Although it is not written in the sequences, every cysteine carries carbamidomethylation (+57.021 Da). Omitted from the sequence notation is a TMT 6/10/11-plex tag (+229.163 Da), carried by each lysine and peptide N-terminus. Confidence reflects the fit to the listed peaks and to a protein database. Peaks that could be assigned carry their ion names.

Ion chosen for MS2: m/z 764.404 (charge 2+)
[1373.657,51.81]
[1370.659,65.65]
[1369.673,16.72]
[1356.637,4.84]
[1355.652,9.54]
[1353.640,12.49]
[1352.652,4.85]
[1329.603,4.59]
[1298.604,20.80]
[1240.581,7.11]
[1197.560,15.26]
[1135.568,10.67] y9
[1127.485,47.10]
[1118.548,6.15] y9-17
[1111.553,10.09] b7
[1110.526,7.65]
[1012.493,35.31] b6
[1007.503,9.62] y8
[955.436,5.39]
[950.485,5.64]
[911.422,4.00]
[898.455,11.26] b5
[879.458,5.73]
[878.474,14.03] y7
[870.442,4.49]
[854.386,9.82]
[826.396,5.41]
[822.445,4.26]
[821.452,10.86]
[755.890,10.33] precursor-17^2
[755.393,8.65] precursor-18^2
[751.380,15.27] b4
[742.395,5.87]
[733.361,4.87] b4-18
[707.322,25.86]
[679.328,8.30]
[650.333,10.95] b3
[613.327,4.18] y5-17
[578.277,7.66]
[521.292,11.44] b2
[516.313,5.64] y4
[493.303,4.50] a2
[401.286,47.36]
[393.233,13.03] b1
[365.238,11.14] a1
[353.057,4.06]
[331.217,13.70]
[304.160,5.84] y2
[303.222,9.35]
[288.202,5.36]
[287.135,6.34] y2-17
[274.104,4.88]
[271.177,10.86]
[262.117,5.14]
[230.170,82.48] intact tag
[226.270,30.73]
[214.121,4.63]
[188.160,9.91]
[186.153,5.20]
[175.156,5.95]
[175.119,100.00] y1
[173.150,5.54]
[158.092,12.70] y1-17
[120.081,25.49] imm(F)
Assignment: YQETFNVIER
Confidence in the match: 99%
Alternatives: none
Modified residues: only the fixed ones | Monoisotopic mass: 1526.7932 Da | Intensity explained: 45% | Backbone bonds with an ion: 9 of 9 | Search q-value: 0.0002 | Protein's organism: Homo sapiens | Precursor neutral mass: 1526.793 Da | Order taken from the database: none

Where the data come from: Species sampled: Homo sapiens. The sample: strain: SaOS-2; material: osteosarcoma cells; tmt mix: MST4 overexpression and empty vector control, three replicates each. The proteins had been digested by trypsin. The spectra come from Orbitrap Fusion, and fragmentation was by HCD.